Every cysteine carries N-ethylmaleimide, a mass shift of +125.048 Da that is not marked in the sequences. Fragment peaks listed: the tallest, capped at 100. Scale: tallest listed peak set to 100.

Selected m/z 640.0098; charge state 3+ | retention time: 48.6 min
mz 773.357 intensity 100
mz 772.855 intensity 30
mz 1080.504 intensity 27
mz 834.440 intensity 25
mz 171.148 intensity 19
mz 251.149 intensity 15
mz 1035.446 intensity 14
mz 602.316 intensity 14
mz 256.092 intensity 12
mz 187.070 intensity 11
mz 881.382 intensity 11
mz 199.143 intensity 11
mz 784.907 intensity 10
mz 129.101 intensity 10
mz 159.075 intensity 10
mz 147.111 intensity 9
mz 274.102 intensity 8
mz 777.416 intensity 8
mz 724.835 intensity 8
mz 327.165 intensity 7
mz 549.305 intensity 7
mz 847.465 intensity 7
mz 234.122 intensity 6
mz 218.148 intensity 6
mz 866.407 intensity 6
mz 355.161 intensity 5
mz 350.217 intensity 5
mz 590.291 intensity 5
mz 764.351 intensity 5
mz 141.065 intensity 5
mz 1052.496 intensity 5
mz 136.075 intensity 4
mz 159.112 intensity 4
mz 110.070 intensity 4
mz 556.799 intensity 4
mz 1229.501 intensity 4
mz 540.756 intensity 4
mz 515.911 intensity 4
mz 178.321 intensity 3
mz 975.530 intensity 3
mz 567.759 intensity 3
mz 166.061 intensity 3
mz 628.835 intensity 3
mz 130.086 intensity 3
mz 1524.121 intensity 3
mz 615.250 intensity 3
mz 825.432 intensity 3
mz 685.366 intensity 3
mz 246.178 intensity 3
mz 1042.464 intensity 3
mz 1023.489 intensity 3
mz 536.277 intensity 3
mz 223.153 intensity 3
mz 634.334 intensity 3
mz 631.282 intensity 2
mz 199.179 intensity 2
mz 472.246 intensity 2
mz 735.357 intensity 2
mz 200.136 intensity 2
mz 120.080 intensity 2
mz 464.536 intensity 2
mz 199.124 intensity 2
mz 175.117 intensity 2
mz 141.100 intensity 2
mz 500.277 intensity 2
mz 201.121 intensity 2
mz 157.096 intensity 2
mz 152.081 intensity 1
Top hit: LHVVEIDHQANLPAYAK
Reliability: 0.99
Other possibilities: nothing close
Molecular formula: C87H136N24O25
Theoretical neutral mass: 1917.0108 Da
Mass error: -1.7 ppm
Matched intensity: 28%
Cleavages seen: 10 of 16
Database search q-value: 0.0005
Observed mass: 1917.008 Da
Order taken from the database: V4-D7, A10-N11, P13-Y15
Interpreted peaks: 110.070 -> imm H, 129.101 -> y1-H2O, 130.086 -> y1-NH3, 136.075 -> imm Y, 147.111 -> y1, 201.121 -> y2-NH3, 218.148 -> y2, 223.153 -> a2, 251.149 -> b2, 350.217 -> b3, 472.246 -> b8 2+, 536.277 -> b9 2+, 549.305 -> y5, 556.799 -> y10 2+, 602.316 -> y16 3+, 628.835 -> b11 2+, 634.334 -> parent-NH3 3+, 685.366 -> b12 2+, 784.907 -> y14 2+, 825.432 -> y15-H2O 2+, 834.440 -> y15 2+, 847.465 -> y8, 975.530 -> y9

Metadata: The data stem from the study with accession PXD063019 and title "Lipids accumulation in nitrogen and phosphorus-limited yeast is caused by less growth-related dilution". The study covers Yarrowia lipolytica and Rhodotorula toruloides. Recorded for this sample: strain: IFO0880; material: cells; method: label-free data-dependent acquisition, Orbitrap Fusion Lumos. Protease: trypsin. The spectra were recorded with HCD fragmentation.